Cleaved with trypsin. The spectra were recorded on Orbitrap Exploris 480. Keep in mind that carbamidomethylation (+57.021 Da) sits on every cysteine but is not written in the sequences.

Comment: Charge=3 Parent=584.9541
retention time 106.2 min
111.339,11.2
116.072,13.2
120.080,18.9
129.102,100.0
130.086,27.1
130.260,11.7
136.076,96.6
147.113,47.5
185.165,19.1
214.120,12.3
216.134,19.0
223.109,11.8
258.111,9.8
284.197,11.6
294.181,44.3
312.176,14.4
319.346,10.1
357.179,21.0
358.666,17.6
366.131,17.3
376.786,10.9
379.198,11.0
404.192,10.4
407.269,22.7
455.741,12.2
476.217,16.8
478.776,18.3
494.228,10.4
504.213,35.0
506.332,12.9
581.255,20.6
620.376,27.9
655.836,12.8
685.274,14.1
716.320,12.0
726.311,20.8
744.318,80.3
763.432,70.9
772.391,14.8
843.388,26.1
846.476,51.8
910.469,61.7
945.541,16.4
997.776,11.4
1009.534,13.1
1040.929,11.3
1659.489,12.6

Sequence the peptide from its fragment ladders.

The precursor has m/z 584.9541 and charge 3+, which gives a neutral mass of 1751.840 Da.

Take water plus a proton (19.018) as the start and read the y series from the C-terminus:
y1 147.113: +128.095 = K
y2 294.181: +147.068 = F
y3 407.269: +113.088 = L/I
y4 506.332: +99.063 = V
y5 620.376: +114.044 = N
y6 763.432: +143.056 = E(+14.02)
y7 910.469: +147.037 = M(+15.99)
y8 1009.534: +99.065 = V
Last y -> MH+ (whole peptide): 743.31 = a gap that this step does not resolve

b ladder as read from the N-terminus, with a proton (1.007) as the base:
b2 216.134: +215.127 = a gap that could be K + S
b3 379.198: +163.064 = Y
b4 494.228: +115.030 = D
b5 581.255: +87.027 = S
b6 744.318: +163.063 = Y
b7 843.388: +99.070 = V

These steps get as far as (215.127 Da)YDSYVM(ox)E(me)NVLFK, leaving the gaps open. Any L could be I.

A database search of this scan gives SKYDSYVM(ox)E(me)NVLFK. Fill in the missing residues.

215.127 = SK (calculated 215.127)
Peptide mass: 1751.844 Da (calculated).

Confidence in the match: fairly confident
Labelled peaks: 129.102 (y1-18); 136.076 (imm Y); 744.318 (b6); 763.432 (y6); 910.469 (y7); 846.476 (y7-64); 147.113 (y1); 294.181 (y2); 504.213 (internal VM(ox)E(me)N); 620.376 (y5); 130.086 (y1-17); 843.388 (b7); 407.269 (y3); 357.179 (internal E(me)NV); 726.311 (b6-18); 581.255 (b5); 216.134 (b2); 120.080 (imm F); 366.131 (internal YDS); 476.217 (b4-18); 945.541 (y8-64); 1009.534 (y8); 506.332 (y4); 214.120 (internal NV); 455.741 (y7^2); 716.320 (a6); 379.198 (b3); 494.228 (b4)